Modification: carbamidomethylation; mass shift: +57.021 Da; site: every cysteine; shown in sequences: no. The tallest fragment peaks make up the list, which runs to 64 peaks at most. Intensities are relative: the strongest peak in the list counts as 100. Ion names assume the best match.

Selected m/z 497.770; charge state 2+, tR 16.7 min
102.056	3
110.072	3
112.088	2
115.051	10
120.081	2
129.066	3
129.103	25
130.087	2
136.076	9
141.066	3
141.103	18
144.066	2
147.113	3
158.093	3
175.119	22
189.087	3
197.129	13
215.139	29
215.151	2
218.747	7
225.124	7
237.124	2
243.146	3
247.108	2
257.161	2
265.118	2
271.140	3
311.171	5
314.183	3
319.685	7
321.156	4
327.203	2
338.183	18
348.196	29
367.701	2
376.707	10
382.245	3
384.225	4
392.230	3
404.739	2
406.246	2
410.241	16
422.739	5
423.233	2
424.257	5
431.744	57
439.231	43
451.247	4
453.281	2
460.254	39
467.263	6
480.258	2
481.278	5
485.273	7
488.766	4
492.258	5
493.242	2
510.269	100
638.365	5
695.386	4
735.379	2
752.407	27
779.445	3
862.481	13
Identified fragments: 102.056 = a1 | 112.088 = imm. R-NH3 | 136.076 = imm. Y | 158.093 = y1-NH3 | 175.119 = y1 | 215.139 = a2 | 225.124 = b2-H2O | 237.124 = internal TY-CO | 247.108 = internal TY-H2O | 265.118 = internal TY | 314.183 = internal K[GG]A | 321.156 = y2-NH3 | 338.183 = y2 | 367.701 = y5-H2O²⁺ | 376.707 = y5²⁺ | 439.231 = y3 | 467.263 = b3-H2O | 485.273 = b3 | 488.766 = parent-H2O²⁺ | 492.258 = y4-H2O | 493.242 = y4-NH3 | 510.269 = y4 | 735.379 = y5-NH3 | 752.407 = y5
Possible peptides:
* ELK[GG]ATYR (confidence 99%)
Share of listed intensity explained: 50%
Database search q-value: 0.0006
Protein: Outer kinetochore KNL1 complex subunit ZWINT (ZWINT, O95229)
Location: 98-104
Order not fixed by the main ion series: E1-L2

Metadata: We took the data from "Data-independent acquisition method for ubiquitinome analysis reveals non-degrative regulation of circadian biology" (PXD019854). Sample organism: Homo sapiens. Recorded for this sample: strain: U2OS; material: cells; treatment: MG132 (proteasome inhibitor); dose: 10 µM; time: 4 h; medium: DMEM with 10% fetal bovine serum; extract: diGly (K-ε-GG) antibody enrichment; fraction: pool P1. The digest was prepared with trypsin. MS instrument: Q Exactive | fragmentation: HCD.